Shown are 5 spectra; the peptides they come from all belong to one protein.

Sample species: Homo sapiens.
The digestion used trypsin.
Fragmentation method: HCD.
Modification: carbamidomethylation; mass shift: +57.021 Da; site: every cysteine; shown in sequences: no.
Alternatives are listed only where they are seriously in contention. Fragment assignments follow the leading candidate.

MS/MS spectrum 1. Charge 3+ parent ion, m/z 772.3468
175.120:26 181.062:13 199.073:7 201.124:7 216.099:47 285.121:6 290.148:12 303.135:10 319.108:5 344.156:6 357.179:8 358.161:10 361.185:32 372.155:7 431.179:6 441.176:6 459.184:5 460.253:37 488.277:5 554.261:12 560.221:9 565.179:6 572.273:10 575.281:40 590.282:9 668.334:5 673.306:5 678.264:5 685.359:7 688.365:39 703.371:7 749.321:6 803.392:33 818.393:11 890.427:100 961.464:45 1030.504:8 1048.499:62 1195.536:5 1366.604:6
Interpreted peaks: 175.120 = y(1)+ | 290.148 = y(2)+ | 361.185 = y(3)+ | 460.253 = y(4)+ | 575.281 = y(5)+ | 688.365 = y(6)+ | 803.392 = y(7)+ | 890.427 = y(8)+ | 961.464 = y(9)+ | 1048.499 = y(10)+ | 1195.536 = y(11)+ | 1366.604 = y(13)+ | 749.321 = y(14)++ | 216.099 = b(2)+ | 303.135 = b(3)+ | 590.282 = b(6)+ | 703.371 = b(7)+ | 818.393 = b(8)+ | 344.156 = y(3)-NH3+ | 199.073 = b(2)-NH3+ | 285.121 = b(3)-H2O+ | 372.155 = b(4)-H2O+ | 459.184 = b(5)-H2O+ | 572.273 = b(6)-H2O+ | 685.359 = b(7)-H2O+ | 201.124 = int SL | 319.108 = int GNM[Oxidation] | 431.179 = int SDLD
Best hit: SQSSSLLDMGNM[Oxidation]SASDLDVADR - 85%; alternatively SQSSSLLDM[Oxidation]GNMSASDLDVADR - 15%
Localization is not certain.

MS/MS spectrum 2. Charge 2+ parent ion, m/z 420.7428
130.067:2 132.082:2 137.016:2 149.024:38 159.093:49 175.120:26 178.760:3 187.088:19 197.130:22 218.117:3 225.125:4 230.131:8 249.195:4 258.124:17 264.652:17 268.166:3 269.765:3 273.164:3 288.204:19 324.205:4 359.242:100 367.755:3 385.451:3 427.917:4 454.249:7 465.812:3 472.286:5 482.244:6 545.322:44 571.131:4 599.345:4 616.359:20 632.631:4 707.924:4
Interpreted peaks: 175.120 = y(1)+ | 288.204 = y(2)+ | 359.242 = y(3)+ | 545.322 = y(4)+ | 273.164 = y(4)++ | 616.359 = y(5)+ | 225.125 = b(2)+ | 482.244 = b(4)+ | 264.652 = y(4)-NH3++ | 197.130 = a(2)+ | 268.166 = a(3)+ | 454.249 = a(4)+ | 230.131 = int AW-CO | 258.124 = int AW | 159.093 = Imm-W
Best hit: [Gln->pyro-Glu]-QIAWALR - 99%

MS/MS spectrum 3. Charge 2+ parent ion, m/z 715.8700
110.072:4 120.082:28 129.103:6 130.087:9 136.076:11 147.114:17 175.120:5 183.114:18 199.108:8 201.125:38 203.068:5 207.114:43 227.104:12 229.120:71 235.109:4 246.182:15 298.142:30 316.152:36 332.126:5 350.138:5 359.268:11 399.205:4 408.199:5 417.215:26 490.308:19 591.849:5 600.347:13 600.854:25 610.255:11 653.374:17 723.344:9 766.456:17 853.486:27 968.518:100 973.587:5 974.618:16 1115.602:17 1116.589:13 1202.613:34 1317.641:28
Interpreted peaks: 147.114 = y(1)+ | 246.182 = y(2)+ | 359.268 = y(3)+ | 490.308 = y(4)+ | 653.374 = y(5)+ | 766.456 = y(6)+ | 853.486 = y(7)+ | 968.518 = y(8)+ | 1115.602 = y(9)+ | 1202.613 = y(10)+ | 1317.641 = y(11)+ | 229.120 = b(2)+ | 316.152 = b(3)+ | 129.103 = y(1)-H2O+ | 130.087 = y(1)-NH3+ | 298.142 = b(3)-H2O+ | 201.125 = a(2)+ | 203.068 = int DS | 207.114 = int SF-CO | 235.109 = int SF | 332.126 = int DSF-H2O | 350.138 = int DSF | 408.199 = int LYM | 120.082 = Imm-F | 136.076 = Imm-Y
Best hit: IDSFN[Deamidated]SLYMLVK - 99%

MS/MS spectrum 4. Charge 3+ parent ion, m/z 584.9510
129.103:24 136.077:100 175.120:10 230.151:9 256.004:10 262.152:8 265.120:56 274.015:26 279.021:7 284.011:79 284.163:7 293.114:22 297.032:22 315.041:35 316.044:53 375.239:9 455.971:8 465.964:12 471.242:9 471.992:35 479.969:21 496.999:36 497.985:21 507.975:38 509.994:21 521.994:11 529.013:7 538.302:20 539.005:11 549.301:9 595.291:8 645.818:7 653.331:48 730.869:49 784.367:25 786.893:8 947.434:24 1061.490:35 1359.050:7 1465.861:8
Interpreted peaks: 175.120 = y(1)+ | 262.152 = y(2)+ | 375.239 = y(3)+ | 538.302 = y(4)+ | 653.331 = y(5)+ | 784.367 = y(6)+ | 947.434 = y(7)+ | 1061.490 = y(8)+ | 595.291 = y(9)++ | 645.818 = y(10)++ | 730.869 = y(12)++ | 293.114 = b(2)+ | 265.120 = a(2)+ | 230.151 = int TK | 136.077 = Imm-Y
Best hit: YEGLTKNYMDYLSR - 99%

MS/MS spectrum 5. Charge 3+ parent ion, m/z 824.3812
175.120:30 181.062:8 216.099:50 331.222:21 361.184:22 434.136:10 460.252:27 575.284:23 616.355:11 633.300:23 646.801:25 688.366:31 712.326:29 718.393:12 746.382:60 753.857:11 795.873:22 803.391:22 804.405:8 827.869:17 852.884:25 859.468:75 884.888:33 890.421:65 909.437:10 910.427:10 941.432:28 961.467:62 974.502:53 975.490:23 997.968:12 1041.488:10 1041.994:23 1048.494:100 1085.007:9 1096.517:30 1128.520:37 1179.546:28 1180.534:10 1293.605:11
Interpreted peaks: 175.120 = y(1)+ | 361.184 = y(3)+ | 460.252 = y(4)+ | 575.284 = y(5)+ | 688.366 = y(6)+ | 803.391 = y(7)+ | 890.421 = y(8)+ | 961.467 = y(9)+ | 1048.494 = y(10)+ | 1179.546 = y(11)+ | 633.300 = b(6)+ | 746.382 = b(7)+ | 859.468 = b(8)+ | 974.502 = b(9)+ | 646.801 = b(12)++ | 712.326 = b(13)++ | 216.099 = int SQ | 434.136 = int DM[Oxidation]GN
Best hit: RSQSSSLLDM[Oxidation]GNMSASDLDVADR - 98%

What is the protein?
Exocyst complex component 1 (EXOC1, Q9NV70).

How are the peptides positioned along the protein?
QIAWALR (67-73), YEGLTKNYMDYLSR (403-416), RSQSSSLLDMGNMSASDLDVADR (486-508), SQSSSLLDMGNMSASDLDVADR (487-508), IDSFNSLYMLVK (604-615).

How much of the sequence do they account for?
They cover 56 of 894 residues (6%).